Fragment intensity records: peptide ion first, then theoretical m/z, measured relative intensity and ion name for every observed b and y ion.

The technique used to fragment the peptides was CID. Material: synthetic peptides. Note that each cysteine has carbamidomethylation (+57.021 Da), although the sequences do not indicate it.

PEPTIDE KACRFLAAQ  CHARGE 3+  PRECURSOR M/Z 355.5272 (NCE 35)
147.0764(61) (y1);
200.1394(6) (b2);
218.1135(15) (y2);
289.1506(5) (y3);
332.1734(3) (b5^2);
360.1700(1) (b3);
388.7154(40) (b6^2);
402.2347(2) (y4);
424.2340(251) (b7^2);
433.2211(1) (y7^2);
459.7525(999) (b8^2);
468.7396(96) (y8^2);
549.3031(1) (y5);
663.3395(1) (b5);
705.4042(1) (y6);
776.4236(1) (b6);
847.4607(1) (b7)

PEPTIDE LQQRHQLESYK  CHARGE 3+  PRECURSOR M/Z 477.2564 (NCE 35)
147.1128(44) (y1);
199.1077(2) (y3^2);
242.1499(140) (b2);
263.6290(10) (y4^2);
263.6584(10) (b4^2);
310.1761(35) (y2);
320.1711(2) (y5^2);
332.1879(124) (b5^2);
370.2085(9) (b3);
384.2003(31) (y6^2);
396.2172(350) (b6^2);
397.2082(180) (y3);
452.7298(203) (y7^2);
452.7592(203) (b7^2);
517.2805(199) (b8^2);
526.2507(140) (y4);
526.3096(140) (b4);
530.7803(173) (y8^2);
560.7965(313) (b9^2);
594.8096(999) (y9^2);
639.3348(211) (y5);
642.3282(264) (b10^2);
658.8389(476) (y10^2);
663.3685(199) (b5);
767.3934(93) (y6);
791.4271(16) (b6);
904.4523(35) (y7);
904.5112(35) (b7);
1033.5537(1) (b8);
1060.5535(4) (y8);
1120.5858(2) (b9)

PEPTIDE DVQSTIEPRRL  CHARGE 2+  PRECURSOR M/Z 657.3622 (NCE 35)
215.1026(20) (b2);
288.2030(28) (y2);
335.7034(3) (y5^2);
343.1612(31) (b3);
392.2454(7) (y6^2);
430.1932(28) (b4);
442.7693(13) (y7^2);
444.3041(2) (y3);
486.2853(30) (y8^2);
531.2409(8) (b5);
541.3569(314) (y4);
550.3146(42) (y9^2);
591.8149(72) (b10^2);
599.8488(999) (y10^2);
644.3250(10) (b6);
670.3995(12) (y5);
773.3676(26) (b7);
783.4835(12) (y6);
870.4203(1) (b8);
884.5312(8) (y7);
971.5632(16) (y8);
1026.5215(33) (b9);
1099.6218(3) (y9);
1182.6226(1) (b10)